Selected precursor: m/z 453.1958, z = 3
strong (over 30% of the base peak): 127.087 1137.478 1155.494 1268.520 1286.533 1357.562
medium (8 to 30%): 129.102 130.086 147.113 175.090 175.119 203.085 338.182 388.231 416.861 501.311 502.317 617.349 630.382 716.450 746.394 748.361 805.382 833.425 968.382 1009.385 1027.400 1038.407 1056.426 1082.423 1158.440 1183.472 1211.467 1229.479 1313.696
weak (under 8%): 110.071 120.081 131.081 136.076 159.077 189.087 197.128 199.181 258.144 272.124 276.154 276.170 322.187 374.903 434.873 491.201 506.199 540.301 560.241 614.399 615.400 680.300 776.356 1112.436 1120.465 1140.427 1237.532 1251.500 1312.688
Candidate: AMVSNAQLDNEK with a calcium ion in place of two protons (+37.947 Da) (unlocalised)
Reliability: 90%
Alternative assignments: none
Neutral mass: 1356.566 Da
Peak assignments: 129.102 y(1)-H2O+, 130.086 y(1)-NH3+, 147.113 y(1)+, 175.090 a(2)+, 203.085 b(2)+, 258.144 y(2)-H2O+, 276.154 y(2)+, 968.382 b(9)+, 1038.407 y(9)-H2O+, 1056.426 y(9)+, 1082.423 b(10)+, 1137.478 y(10)-H2O+, 1155.494 y(10)+, 1183.472 a(11)+, 1211.467 b(11)+, 1268.520 y(11)-H2O+, 1286.533 y(11)+, 1357.562 parent+

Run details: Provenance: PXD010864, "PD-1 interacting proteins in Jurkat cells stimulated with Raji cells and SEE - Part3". Sample species: Homo sapiens. Sample details: strain: Jurkat T cells with Raji B cells; material: cell lysate; extract: Strep-Tactin affinity purification of PD-1 complexes. Digestion of the proteins employed trypsin. What were the spectra measured on? Orbitrap Fusion Lumos. Multiply charged fragments may be listed at their singly charged m/z, since the data were charge-deconvoluted.